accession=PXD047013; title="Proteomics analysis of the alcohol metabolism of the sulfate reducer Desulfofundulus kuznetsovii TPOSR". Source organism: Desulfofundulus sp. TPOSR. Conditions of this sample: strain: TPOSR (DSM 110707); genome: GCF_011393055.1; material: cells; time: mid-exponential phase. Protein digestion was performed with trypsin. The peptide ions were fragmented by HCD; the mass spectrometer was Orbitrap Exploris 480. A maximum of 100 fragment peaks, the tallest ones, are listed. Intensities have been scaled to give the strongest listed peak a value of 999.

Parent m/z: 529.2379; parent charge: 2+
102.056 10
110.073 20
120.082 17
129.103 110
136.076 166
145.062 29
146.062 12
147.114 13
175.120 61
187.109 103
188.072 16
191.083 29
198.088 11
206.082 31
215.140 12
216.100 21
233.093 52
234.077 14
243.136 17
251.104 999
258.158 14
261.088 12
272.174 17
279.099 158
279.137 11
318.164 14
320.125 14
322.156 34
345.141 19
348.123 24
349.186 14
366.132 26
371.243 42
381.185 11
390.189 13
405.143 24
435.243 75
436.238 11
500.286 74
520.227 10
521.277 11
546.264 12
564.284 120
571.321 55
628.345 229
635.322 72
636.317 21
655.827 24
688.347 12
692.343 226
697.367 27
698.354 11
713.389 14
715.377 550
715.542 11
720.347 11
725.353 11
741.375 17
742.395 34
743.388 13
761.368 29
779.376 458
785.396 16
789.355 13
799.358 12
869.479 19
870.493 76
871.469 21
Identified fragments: 175.12 is y_1, 322.16 is y_2, 435.24 is y_3, 564.28 is y_4, 635.32 is y_5, 318.16 is y_5(2+), 692.34 is y_6, 779.38 is y_7, 390.19 is y_7(2+), 279.10 is b_2, 366.13 is b_3, 258.16 is y_2-64, 371.24 is y_3-64, 500.29 is y_4-64, 571.32 is y_5-64, 628.35 is y_6-64, 715.38 is y_7-64, 761.37 is y_7-18, 381.19 is y_7-18(2+), 261.09 is b_2-18, 348.12 is b_3-18, 405.14 is b_4-18, 251.10 is a_2, 520.23 is precursor-18(2+), 145.06 is internal-SG, 198.09 is internal-SGA-18, 215.14 is internal-EI-28, 216.10 is internal-SGA, 243.14 is internal-EI, 345.14 is internal-SGAE, 102.06 is immonium E, 136.08 is immonium Y
Possible sequences:
- DYSGAEIM[Oxidation]R, 99%
Modifications: oxidation on M8 | Formula: C43H68N12O17S | Calculated monoisotopic mass: 1056.4546 Da | Error: +6.3 ppm | Cleavages seen: 7 of 8 | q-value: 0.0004 | Neutral mass: 1056.461 Da | Specificity: one end was not made by the enzyme | Order not shown by the fragments: D1-Y2